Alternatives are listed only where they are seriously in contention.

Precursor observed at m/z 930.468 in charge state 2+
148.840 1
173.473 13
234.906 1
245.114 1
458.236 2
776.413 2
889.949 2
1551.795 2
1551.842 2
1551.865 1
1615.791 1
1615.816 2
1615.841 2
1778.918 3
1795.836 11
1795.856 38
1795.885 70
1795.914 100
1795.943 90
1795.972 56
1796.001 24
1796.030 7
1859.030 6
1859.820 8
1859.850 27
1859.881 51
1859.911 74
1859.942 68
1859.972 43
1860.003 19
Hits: {"AEQM(ox)RKIALESEGRPE": "60%"}
Neutral mass: 1858.921 Da
Ion assignments: y2 = 245.114; y4 = 458.236; b14 = 1615.816

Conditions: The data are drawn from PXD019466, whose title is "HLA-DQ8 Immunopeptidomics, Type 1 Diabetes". Biological source: Homo sapiens. Sample details: material: B lymphoblastoid cells (EBV-transformed), HLA-DQ8 immunopurified peptides; extract: anti-HLA-DQ immunoaffinity, acid elution. No protease step here; the peptides were measured undigested. MS used: Orbitrap Fusion.